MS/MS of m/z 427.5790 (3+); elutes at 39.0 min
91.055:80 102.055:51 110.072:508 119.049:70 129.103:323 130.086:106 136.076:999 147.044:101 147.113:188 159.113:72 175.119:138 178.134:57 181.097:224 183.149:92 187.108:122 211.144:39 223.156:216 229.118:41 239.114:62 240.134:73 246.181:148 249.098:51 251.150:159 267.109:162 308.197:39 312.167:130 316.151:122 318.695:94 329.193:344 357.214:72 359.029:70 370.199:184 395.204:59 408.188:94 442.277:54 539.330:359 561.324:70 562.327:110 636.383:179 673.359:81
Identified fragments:
  175.119 y(1)
  329.193 y(3)
  442.277 y(4)
  539.330 y(5)
  636.383 y(6)
  318.695 y(6)(2+)
  251.150 b(2)
  312.167 y(3)-NH3
  370.199 b(3)-H2O
  223.156 a(2)
  308.197 PPI internal
  395.204 HEK internal
  102.055 imm. E
  110.072 imm. H
Peptide matches:
#1 HIHEKPPIPGR (99%)
Modifications: none
Elemental formula: C58H93N19O14
Theoretical neutral mass: 1279.7149 Da
Precursor mass error: +0.2 ppm
Matched intensity: 41%
Bond coverage: 6 of 10
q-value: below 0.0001
Measured neutral mass: 1279.715 Da
Stretches of unproven order: H1-I2, H3-K5, P9-G10

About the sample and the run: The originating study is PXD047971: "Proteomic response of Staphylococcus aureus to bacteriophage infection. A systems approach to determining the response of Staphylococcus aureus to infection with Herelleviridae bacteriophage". The specimen is from Staphylococcus aureus. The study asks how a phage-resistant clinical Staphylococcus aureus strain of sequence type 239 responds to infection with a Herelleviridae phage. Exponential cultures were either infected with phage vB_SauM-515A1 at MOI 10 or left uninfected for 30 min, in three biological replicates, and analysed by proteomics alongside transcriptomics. Sample conditions: strain: SA191REV (sequence type 239); material: cells; medium: LB. Digestion enzyme: trypsin. Instrument of acquisition: Q Exactive HF.